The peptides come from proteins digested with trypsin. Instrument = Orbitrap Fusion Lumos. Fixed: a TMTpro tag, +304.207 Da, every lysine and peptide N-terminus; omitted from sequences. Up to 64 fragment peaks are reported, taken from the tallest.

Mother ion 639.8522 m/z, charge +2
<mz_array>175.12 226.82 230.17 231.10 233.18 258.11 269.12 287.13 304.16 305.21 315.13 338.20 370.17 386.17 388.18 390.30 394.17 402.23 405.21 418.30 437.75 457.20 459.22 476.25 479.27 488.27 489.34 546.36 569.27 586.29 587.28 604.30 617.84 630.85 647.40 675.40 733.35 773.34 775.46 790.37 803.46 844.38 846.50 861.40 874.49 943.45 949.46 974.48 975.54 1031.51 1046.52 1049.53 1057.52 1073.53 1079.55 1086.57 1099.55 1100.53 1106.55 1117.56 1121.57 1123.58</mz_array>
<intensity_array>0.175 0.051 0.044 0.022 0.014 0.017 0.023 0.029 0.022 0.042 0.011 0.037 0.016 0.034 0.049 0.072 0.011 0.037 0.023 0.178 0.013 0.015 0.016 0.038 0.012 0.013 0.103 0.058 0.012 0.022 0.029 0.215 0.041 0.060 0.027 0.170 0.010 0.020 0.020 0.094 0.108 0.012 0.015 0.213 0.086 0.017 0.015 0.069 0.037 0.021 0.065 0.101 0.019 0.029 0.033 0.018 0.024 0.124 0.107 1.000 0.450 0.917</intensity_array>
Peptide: LAGEQATER
Conf.: 99%
Mods: only the fixed ones
Chemical formula: C47[13C]7H92N14[15N]2O19
Calculated monoisotopic mass: 1277.6900 Da
Precursor mass error: -0.1 ppm
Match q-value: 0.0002
Precursor neutral mass: 1277.690 Da
Order not shown by the fragments: none
Assigned peaks: 175.12 y1; 304.16 y2; 405.21 y3; 476.25 y4; 604.30 y5; 733.35 y6; 790.37 y7; 861.40 y8; 418.30 b1; 489.34 b2; 546.36 b3; 675.40 b4; 803.46 b5; 874.49 b6; 975.54 b7; 287.13 y2-NH3; 388.18 y3-NH3; 459.22 y4-NH3; 586.29 y5-H2O; 587.28 y5-NH3; 773.34 y7-NH3; 844.38 y8-NH3; 1086.57 b8-H2O; 390.30 a1; 647.40 a4; 775.46 a5; 846.50 a6; 630.85 prec-H2O++; 258.11 int(AGE); 315.13 int(GEQ); 386.17 int(AGEQ); 305.21 whole tag